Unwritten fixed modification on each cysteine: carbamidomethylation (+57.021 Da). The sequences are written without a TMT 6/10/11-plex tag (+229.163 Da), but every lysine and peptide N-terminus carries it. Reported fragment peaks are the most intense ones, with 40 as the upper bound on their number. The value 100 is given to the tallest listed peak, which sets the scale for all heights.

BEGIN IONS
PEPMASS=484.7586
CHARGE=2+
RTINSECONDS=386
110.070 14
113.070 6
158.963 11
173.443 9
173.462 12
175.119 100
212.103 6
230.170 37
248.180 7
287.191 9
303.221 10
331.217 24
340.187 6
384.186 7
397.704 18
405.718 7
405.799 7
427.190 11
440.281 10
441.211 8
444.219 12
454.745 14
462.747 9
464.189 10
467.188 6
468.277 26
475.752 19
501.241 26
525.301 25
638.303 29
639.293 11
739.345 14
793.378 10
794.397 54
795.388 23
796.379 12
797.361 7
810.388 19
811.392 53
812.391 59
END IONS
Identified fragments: 175.119 is y1 | 794.397 is b6 | 230.170 is cleaved tag | 638.303 is y6 | 468.277 is b2 | 501.241 is y5 | 525.301 is b3 | 331.217 is b1 | 475.752 is prec-H2O 2+ | 397.704 is b6 2+ | 110.070 is immonium H | 444.219 is y4 | 427.190 is y4-NH3 | 303.221 is a1 | 440.281 is a2 | 212.103 is int(GPG) | 340.187 is b5 2+
Possible identities:
- THGPGDR (0.90)
Formula: C37[13C]4H66N13[15N]O13
Calculated mass: 967.5038 Da
Backbone bonds with an ion: 5 of 6
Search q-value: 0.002
Neutral mass: 967.503 Da
Order not fixed by the main ion series: P4-G5

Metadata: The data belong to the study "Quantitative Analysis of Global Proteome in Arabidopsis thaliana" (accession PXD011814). The sample under study is from Arabidopsis thaliana. Recorded for this sample: material: seedling. Enzymatic digestion was performed using trypsin. The measurements used Q Exactive as the mass spectrometer and HCD for fragmentation.